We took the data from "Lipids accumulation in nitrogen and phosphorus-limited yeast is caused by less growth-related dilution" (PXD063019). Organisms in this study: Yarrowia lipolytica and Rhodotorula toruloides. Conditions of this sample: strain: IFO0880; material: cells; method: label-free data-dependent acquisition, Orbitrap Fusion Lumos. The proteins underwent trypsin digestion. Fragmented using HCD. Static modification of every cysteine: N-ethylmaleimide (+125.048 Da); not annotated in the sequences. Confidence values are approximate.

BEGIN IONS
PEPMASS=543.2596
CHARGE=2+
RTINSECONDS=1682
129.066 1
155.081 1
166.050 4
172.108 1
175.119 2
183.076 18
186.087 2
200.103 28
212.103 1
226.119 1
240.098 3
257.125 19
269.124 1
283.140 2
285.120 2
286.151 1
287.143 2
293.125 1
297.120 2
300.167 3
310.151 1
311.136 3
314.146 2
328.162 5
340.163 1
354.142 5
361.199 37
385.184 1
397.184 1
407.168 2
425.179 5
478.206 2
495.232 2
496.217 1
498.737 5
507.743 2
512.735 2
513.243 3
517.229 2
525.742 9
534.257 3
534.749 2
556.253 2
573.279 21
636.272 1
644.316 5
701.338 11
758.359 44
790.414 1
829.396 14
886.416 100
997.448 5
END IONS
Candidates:
* AQGAGGAPDWR: secure, 99%
Modified residues: none
Calculated monoisotopic mass: 1084.5050 Da
Precursor error: -0.3 ppm
Explained intensity: 89%
Assignments: 129.066 internal GA | 172.108 a2 | 175.119 y1 | 183.076 b2-NH3 | 186.087 internal QG | 200.103 b2 | 226.119 internal GAP | 240.098 b3-NH3 | 257.125 b3 | 283.140 internal GGAP | 300.167 a4 | 310.151 b4-H2O | 311.136 b4-NH3 | 314.146 y5-NH3^2 | 328.162 b4 | 361.199 y2 | 385.184 b5 | 425.179 b6-NH3 | 495.232 b7-H2O | 496.217 b7-NH3 | 498.737 y10-H2O^2 | 507.743 y10^2 | 513.243 b7 | 534.257 p-H2O^2 | 534.749 p-NH3^2 | 556.253 y4-NH3 | 573.279 y4 | 644.316 y5 | 701.338 y6 | 758.359 y7 | 829.396 y8 | 886.416 y9 | 997.448 y10-NH3